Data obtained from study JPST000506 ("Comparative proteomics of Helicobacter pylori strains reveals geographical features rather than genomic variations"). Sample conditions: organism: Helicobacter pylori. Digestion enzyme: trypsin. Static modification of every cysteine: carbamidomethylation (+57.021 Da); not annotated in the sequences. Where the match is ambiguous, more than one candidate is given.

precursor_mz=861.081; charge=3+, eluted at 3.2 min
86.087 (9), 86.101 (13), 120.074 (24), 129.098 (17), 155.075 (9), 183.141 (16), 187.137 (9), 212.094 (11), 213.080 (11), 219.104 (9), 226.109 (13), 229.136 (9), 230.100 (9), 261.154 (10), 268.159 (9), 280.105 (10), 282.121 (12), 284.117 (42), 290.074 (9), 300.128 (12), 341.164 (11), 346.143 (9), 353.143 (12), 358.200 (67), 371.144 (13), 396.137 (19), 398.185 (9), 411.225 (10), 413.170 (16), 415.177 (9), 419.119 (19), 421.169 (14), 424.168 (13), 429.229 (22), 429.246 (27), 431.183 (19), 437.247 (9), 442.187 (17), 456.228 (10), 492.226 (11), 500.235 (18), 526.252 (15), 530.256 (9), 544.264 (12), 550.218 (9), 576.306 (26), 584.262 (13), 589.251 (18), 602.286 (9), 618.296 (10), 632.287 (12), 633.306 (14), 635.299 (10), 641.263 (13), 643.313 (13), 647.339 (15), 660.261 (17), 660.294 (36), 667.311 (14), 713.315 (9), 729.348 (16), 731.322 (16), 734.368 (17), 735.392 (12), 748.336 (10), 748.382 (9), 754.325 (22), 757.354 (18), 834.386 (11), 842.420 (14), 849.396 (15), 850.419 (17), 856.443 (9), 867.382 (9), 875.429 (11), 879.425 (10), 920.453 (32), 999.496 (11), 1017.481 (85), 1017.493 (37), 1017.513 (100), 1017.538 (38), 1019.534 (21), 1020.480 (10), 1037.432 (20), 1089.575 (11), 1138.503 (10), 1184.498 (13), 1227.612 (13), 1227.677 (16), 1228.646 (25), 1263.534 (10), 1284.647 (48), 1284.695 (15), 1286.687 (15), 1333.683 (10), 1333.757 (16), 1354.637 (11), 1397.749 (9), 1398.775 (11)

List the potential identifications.
SNQTLGFECFLGPLPADSAFAPNK (confidence 99%)

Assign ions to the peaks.
261.154  y2
358.200  y3
413.170  b4-H2O
421.169  internal DSAF
429.246  y4
431.183  b4
442.187  internal PADSA
500.235  y10-H2O 2+
526.252  b5-H2O
544.264  b5
576.306  y5
584.262  b6-NH3
647.339  y6
731.322  b7-NH3
734.368  y7
849.396  y8
920.453  y9
999.496  y10-H2O
1017.493  y10
1037.432  b9
1184.498  b10
1227.612  y12
1284.647  y13
1397.749  y14

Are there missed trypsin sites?
No.